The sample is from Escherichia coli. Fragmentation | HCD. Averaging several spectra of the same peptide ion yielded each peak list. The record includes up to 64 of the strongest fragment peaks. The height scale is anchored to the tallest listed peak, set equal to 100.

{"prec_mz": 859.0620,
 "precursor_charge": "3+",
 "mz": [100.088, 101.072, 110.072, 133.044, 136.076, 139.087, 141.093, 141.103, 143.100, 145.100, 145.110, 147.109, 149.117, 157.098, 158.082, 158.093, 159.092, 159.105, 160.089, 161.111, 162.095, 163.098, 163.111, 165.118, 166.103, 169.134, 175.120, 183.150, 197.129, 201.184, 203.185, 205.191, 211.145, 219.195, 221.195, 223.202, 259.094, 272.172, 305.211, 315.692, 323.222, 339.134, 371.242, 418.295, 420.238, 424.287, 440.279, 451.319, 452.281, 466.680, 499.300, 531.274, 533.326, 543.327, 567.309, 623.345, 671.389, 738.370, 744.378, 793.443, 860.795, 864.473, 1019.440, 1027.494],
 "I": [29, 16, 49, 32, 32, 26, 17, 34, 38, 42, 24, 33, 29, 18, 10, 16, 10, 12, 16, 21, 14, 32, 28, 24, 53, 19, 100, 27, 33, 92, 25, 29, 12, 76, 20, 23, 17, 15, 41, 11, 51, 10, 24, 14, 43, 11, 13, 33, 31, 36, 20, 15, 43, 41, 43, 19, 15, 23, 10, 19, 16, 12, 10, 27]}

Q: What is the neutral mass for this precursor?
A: 2574.164 Da, calculated as (m/z − 1.00728) × 3.

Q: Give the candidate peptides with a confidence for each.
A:
- [iTRAQ8plex]-DLPYAC[Carbamidomethyl]SLC[Carbamidomethyl]TAC[Carbamidomethyl]DNVC[Carbamidomethyl]PVR, 0.99

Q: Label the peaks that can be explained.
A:
| m/z | ion |
|---|---|
| 133.044 | C(cam) immonium |
| 136.076 | Y immonium |
| 158.093 | y1-NH3 |
| 175.120 | y1 |
| 305.211 | cleaved tag |
| 371.242 | y3 |
| 420.238 | b1 |
| 531.274 | y4 |
| 533.326 | b2 |
| 744.378 | y6 |
| 793.443 | b4 |
| 864.473 | b5 |
| 1019.440 | y8 |

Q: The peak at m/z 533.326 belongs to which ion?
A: m/z 533.326 is identified as b2, representing the first 2 residues (DL), charge 1+.

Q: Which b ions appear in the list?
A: b1, b2, b4 and b5.

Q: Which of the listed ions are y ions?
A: y1, y3, y4, y6 and y8.